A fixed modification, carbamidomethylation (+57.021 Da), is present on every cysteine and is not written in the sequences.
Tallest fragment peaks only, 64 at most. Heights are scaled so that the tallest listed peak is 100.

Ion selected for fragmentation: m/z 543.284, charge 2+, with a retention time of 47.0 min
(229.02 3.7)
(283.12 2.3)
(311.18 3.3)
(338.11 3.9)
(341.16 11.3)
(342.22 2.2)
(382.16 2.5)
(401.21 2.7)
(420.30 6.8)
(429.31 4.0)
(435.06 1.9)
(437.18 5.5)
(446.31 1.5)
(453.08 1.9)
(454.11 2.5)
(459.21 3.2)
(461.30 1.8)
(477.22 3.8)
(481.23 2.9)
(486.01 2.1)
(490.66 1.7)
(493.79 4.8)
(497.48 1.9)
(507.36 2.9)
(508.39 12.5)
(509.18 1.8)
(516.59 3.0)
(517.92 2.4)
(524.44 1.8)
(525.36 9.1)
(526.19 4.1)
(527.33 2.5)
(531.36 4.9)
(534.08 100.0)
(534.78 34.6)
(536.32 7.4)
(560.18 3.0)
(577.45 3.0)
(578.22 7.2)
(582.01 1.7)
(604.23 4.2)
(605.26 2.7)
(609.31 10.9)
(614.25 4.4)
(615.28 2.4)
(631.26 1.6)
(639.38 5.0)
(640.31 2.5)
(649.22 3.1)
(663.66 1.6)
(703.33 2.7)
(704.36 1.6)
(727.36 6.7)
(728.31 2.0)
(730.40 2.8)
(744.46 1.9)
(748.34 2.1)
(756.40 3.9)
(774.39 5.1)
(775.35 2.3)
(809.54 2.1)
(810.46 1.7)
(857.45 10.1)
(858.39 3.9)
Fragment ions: {"229.02": "b2", "338.11": "y2", "437.18": "y3", "459.21": "b4-18", "477.22": "b4", "508.39": "y4", "534.08": "precursor-18(2+)", "560.18": "b5-18", "578.22": "b5", "609.31": "y5", "649.22": "b6", "730.40": "b7-18", "748.34": "b7", "756.40": "y6", "857.45": "y7", "858.39": "y7 M+1"}
Putative peptide: LDTFTAVYR [0.99]
Modifications: none
Elemental formula: C50H76N12O15
Monoisotopic mass: 1084.5553 Da
Matched intensity: 49%
Bond coverage: 6 of 8
Observed mass: 1084.553 Da
Residues whose order the peaks leave open: L1-D2, Y8-R9

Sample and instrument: The proteins underwent trypsin digestion. The fragments were produced by CID. Fragments were measured at unit resolution, so match them within 0.5 m/z.